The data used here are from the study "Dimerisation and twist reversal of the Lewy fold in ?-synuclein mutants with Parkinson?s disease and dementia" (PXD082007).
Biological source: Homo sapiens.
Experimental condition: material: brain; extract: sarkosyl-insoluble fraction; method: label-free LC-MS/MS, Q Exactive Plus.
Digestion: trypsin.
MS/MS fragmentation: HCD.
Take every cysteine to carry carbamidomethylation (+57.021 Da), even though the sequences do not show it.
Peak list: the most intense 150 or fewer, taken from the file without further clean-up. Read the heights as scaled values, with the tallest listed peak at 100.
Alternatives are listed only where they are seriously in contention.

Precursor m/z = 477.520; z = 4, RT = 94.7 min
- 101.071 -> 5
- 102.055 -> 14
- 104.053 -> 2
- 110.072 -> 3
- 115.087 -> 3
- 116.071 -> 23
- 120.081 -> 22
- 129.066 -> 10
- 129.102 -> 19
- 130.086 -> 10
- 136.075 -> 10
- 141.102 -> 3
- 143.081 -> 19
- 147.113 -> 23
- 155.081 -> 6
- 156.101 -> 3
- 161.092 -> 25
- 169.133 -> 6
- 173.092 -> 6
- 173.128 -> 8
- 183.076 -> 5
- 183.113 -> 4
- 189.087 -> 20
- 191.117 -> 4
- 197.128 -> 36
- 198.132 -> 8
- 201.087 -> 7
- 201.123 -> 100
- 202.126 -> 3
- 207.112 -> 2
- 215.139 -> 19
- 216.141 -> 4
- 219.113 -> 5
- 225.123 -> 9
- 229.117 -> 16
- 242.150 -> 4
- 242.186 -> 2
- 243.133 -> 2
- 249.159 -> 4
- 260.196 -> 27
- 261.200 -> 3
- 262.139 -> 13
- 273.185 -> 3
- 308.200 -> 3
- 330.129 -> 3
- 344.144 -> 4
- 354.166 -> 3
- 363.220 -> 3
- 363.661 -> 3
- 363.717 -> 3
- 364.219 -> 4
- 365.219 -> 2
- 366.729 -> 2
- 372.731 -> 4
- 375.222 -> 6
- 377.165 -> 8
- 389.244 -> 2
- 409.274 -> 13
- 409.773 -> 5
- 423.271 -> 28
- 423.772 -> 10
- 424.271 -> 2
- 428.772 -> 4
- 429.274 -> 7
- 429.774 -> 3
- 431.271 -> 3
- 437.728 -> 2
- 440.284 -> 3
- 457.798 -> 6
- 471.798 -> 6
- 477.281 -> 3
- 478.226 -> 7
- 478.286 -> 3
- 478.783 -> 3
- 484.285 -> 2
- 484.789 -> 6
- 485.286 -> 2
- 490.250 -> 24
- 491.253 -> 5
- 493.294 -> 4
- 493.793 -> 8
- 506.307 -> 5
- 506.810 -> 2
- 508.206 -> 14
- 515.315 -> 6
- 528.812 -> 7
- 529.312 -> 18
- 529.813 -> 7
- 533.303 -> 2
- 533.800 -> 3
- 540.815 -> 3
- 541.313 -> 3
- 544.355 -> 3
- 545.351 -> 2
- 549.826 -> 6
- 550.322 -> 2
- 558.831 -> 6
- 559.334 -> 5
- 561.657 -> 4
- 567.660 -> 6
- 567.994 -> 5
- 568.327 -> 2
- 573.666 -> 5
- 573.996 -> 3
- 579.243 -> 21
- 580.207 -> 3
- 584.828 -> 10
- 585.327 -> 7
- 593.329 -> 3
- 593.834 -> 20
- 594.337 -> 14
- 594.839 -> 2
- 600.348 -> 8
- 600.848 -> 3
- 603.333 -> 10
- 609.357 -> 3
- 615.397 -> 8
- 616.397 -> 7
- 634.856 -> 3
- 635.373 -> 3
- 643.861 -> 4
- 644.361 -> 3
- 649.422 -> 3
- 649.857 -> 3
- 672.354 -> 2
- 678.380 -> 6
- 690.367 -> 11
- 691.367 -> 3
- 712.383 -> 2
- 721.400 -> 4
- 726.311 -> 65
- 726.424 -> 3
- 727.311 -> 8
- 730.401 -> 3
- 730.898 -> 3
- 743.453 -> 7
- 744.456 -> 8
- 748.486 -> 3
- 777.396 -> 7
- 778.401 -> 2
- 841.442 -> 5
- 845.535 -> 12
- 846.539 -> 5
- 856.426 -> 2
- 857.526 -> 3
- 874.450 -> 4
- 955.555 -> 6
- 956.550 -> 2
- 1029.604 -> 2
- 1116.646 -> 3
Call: STPVRKPGPLPSSLDDLK
Chance of being right: 0.99
Alternatives: none
Chemical formula: C84H143N23O27
Theoretical neutral mass: 1906.0524 Da
Matched intensity: 20%
Backbone bonds with an ion: 10 of 17
Peak labels: 129.102 = y1-H2O | 130.086 = y1-NH3 | 147.113 = y1 | 161.092 = a2 | 189.087 = b2 | 242.186 = y2-H2O | 260.196 = y2 | 261.200 = y2 isotope | 375.222 = y3 | 437.728 = y8++ | 490.250 = y4 | 491.253 = y4 isotope | 541.313 = b5 | 573.666 = y16+++ | 573.996 = y16+++ isotope | 600.348 = b12-H2O++ | 600.848 = b12-H2O++ isotope | 603.333 = y5 | 609.357 = b12++ | 643.861 = b13-H2O++ | 644.361 = b13-H2O++ isotope | 672.354 = y6-H2O | 690.367 = y6 | 691.367 = y6 isotope | 777.396 = y7 | 778.401 = y7 isotope | 874.450 = y8